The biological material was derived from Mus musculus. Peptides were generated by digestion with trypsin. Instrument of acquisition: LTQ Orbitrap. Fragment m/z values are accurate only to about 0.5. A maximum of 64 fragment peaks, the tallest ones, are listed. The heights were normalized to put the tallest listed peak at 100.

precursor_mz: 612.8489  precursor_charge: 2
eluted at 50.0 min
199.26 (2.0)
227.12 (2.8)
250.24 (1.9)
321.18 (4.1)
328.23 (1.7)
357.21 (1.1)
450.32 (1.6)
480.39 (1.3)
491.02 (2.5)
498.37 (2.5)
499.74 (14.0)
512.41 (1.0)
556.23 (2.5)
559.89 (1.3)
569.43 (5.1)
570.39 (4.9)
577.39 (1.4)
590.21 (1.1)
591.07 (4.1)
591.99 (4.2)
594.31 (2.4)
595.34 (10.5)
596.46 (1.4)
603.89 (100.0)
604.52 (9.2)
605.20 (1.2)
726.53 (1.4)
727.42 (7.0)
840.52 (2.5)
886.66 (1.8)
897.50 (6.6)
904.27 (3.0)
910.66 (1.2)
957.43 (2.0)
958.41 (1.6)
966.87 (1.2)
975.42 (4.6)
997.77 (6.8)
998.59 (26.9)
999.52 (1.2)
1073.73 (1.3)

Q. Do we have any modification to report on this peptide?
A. Yes. On the peptide: a heavy SILAC label on K11.

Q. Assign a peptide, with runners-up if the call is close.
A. ILTGLNYEAPK[Label:13C(6)]
ID confidence: 99%

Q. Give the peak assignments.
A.
199.26	a2
227.12	b2
250.24	y2
321.18	y3
450.32	y4
480.39	b5-18
498.37	b5
499.74	y9^2
594.31	b6-18
595.34	b6-17 or y5-18
603.89	prec-18^2
727.42	y6
840.52	y7
897.50	y8
975.42	b9
998.59	y9
999.52	y9+i

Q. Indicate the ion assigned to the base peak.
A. That's prec-18^2 at m/z 603.89, in other words the whole peptide after loss of water.

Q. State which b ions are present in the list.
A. b2, b5 and b9.

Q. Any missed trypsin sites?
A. No missed sites.